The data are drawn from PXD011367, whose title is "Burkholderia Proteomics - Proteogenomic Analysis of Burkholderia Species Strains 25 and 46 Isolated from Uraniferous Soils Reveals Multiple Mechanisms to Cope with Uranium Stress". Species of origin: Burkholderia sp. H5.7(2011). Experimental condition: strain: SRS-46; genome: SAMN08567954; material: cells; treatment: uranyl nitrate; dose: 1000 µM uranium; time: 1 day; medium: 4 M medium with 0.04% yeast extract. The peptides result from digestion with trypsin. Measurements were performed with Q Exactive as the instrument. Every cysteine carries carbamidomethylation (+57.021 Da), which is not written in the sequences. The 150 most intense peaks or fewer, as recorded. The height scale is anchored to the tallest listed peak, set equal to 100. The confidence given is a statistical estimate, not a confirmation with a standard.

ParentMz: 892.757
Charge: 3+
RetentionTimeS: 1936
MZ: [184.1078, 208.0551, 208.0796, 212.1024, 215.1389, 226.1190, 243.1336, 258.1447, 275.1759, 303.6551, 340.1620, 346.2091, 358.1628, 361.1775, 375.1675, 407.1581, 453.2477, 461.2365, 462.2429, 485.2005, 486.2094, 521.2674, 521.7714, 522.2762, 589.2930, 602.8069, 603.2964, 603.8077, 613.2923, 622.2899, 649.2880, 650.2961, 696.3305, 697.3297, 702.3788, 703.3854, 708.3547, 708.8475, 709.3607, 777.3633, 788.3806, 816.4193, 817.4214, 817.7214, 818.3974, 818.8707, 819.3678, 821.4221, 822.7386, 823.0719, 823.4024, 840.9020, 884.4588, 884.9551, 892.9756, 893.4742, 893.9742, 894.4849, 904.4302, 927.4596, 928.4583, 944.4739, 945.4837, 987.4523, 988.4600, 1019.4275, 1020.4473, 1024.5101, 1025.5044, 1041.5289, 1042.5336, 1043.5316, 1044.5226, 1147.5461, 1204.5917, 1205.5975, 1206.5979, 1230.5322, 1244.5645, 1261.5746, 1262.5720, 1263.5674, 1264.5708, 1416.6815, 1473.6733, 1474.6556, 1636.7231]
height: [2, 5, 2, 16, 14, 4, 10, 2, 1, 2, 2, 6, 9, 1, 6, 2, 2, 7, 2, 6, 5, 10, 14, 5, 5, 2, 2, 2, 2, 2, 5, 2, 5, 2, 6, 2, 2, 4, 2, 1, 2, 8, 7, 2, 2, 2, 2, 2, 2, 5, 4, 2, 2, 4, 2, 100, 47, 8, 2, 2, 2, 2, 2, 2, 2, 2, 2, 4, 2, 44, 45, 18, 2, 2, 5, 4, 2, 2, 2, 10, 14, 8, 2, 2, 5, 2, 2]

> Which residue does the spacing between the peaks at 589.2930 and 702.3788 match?
Between the peaks lies a gap of 113.0858, matching leucine or isoleucine (L/I), for which the residue mass is 113.0841.

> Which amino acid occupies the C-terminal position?
It is lysine (K).

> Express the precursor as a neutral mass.
(m/z − 1.00728) × 3 = 2675.249 Da.

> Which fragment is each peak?
184.11 int(PN-CO), 212.10 int(PN), 215.14 a2, 226.12 int(PQ), 243.13 b2, 258.14 y2-NH3, 275.18 y2, 340.16 int(PQN), 346.21 y3, 358.16 b3, 375.17 int(PNY), 407.16 int(DAGY), 453.25 int(PQNL), 461.24 y4, 462.24 y4+i, 485.20 int(PSAND), 521.27 y9^2, 589.29 y5, 602.81 y10^2, 622.29 b12-H2O^2, 649.29 b6, 650.30 b6+i, 696.33 int(PQNLQD), 697.33 int(PQNLQD)+i, 702.38 y6, 703.39 y6+i, 708.35 y12^2, 777.36 b7, 816.42 y7, 817.42 y7+i, 927.46 y8-NH3, 928.46 y8-NH3+i, 944.47 y8, 945.48 y8+i, 1024.51 y9-NH3, 1025.50 y9-NH3+i, 1041.53 y9, 1042.53 y9+i, 1043.53 y9+2i, 1204.59 y10, 1205.60 y10+i, 1206.60 y10+2i, 1244.56 b12-NH3, 1261.57 b12, 1262.57 b12+i, 1263.57 b12+2i, 1264.57 b12+3i

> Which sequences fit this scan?
- LEDAGYKPSANDPNYPQNLQDAQK: 99%